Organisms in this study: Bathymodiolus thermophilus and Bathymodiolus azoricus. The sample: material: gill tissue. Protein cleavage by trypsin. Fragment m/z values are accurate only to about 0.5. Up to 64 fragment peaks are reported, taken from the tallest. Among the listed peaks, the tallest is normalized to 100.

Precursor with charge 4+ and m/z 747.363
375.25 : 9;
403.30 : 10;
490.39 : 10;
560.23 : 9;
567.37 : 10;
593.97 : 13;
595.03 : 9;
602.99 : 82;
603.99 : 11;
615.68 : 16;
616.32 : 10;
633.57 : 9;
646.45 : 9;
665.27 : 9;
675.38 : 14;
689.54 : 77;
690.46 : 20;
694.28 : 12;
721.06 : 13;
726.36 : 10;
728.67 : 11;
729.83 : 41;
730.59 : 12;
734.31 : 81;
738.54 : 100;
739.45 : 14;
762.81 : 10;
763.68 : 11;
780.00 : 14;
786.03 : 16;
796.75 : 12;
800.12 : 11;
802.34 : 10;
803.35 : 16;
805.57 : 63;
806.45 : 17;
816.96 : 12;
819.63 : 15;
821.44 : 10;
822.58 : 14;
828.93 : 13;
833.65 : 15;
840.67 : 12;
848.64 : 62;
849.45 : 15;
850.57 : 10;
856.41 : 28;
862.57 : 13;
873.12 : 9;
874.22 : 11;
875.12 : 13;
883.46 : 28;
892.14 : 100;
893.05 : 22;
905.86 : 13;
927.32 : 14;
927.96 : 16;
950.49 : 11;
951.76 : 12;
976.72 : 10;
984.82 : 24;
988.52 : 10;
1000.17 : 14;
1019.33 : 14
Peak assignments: 490.39 y5, 988.52 y10, 689.54 y13 2+, 762.81 y14 2+, 848.64 y16 2+, 892.14 y17 2+, 984.82 y19 2+, 403.30 b4, 1019.33 b10, 602.99 b12 2+, 805.57 b16 2+, 1000.17 b19 2+
First choice: VGVFTQN[Deamidated]GSQNASGNFFNKPSTNVNASAK
Match probability: 0.55
Competing matches: VGVFTQ[Deamidated]NGSQNASGNFFNKPSTNVNASAK - 0.10; VGVFTQNGSQN[Deamidated]ASGNFFNKPSTNVNASAK - 0.10; VGVFTQNGSQ[Deamidated]NASGNFFNKPSTNVNASAK - 0.05; none of these - 0.20
Positional isomers that this scan does not fully resolve.
Observed mass: 2985.423 Da